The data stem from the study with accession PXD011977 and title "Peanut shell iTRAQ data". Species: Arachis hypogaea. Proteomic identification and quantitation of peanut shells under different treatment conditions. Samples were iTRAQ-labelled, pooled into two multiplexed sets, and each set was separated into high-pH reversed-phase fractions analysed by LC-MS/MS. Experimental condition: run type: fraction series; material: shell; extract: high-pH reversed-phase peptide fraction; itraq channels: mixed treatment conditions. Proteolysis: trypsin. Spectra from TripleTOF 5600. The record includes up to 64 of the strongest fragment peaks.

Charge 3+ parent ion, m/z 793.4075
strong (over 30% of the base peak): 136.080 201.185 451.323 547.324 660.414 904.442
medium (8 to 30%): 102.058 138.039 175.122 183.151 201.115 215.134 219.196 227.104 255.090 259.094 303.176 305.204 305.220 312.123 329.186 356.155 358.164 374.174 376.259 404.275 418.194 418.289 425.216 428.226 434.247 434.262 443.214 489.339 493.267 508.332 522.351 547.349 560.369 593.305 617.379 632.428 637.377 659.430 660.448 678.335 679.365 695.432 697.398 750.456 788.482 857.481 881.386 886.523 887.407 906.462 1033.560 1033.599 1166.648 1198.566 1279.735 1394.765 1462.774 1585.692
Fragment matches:
175.122  y1
904.442  y7
1198.566  y9
434.262  b1
547.349  b2
660.414  b3
886.523  b5
1033.599  b6
632.428  a3
374.174  internal-PEF
136.080  Y immonium
What it could be:
* [+304.2054]-ELIPEFFYMPEFLENR, 0.98
PTMs: an iTRAQ 8-plex tag on the N-terminus
Chemical formula: C106[13C]7H164N23[15N]O30S
Error: +1.5 ppm
Backbone bonds with an ion: 8 of 15
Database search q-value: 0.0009
Neutral mass: 2377.201 Da
Residues the ladder does not order: P4-E5, Y8-M9, P10-N15